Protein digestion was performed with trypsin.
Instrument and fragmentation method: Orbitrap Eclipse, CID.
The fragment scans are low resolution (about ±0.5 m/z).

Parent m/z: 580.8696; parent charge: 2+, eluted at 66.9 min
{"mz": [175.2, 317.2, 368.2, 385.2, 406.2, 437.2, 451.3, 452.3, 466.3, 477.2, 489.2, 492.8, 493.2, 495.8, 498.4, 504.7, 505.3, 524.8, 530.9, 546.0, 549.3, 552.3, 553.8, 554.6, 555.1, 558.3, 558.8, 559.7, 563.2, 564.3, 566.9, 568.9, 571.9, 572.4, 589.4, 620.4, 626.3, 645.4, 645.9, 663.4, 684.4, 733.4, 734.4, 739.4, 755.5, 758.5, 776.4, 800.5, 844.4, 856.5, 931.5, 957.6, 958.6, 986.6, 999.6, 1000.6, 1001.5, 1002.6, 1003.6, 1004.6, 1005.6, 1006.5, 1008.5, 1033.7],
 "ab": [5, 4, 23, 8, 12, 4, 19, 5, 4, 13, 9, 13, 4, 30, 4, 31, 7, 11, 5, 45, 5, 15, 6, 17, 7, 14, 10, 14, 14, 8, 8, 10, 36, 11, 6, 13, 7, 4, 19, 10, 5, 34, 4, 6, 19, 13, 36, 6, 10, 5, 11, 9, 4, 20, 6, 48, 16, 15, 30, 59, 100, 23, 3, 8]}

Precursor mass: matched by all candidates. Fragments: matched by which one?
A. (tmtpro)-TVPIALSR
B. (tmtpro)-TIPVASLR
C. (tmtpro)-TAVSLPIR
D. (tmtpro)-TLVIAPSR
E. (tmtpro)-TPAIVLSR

C

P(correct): 99%
Peak identities: p-H2O 2+ 571.9, b5 776.4, y3-NH3 368.2, b7 986.6, y7 755.5, b3-H2O 558.3, b5-H2O 758.5, b2 477.2, b1 406.2, b4 663.4, y3 385.2, y6 684.4, y1 175.2, y4 498.4, b4-H2O 645.4